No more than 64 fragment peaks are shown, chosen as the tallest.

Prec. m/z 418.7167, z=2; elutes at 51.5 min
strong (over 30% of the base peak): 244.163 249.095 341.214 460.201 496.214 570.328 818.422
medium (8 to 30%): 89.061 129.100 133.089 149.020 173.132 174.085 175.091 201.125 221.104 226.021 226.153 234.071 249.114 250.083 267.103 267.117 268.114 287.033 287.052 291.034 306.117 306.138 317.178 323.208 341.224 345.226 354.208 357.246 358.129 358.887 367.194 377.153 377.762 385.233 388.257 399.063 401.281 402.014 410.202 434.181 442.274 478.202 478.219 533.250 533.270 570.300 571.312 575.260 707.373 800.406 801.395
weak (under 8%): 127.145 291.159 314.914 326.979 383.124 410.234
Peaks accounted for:
y2 +PK: 244.163
y3 +P: 341.214
y4 +T: 442.274
y6 +GA: 570.328
y7 +H: 707.373
b2 +EH: 267.103
b5 +GAT: 496.214
y1-H2O: 129.100
y2-H2O: 226.153
y3-H2O: 323.208
b2-H2O: 249.095
b3-H2O: 306.117
b4-H2O: 377.153
b5-H2O: 478.202
b6-H2O: 575.260
prec-NH3++: 410.202
internal ATPP: 367.194
Peptide call: EHGATPPK
Confidence: confident, 99%
Mods: none
Molecular formula: C36H57N11O12
Theoretical neutral mass: 835.4188 Da
Mass error: +0.0 ppm
Bond coverage: 5 of 7
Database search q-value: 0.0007

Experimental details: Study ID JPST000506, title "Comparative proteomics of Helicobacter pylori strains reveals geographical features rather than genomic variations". Recorded for this sample: organism: Helicobacter pylori. The digest was prepared with trypsin.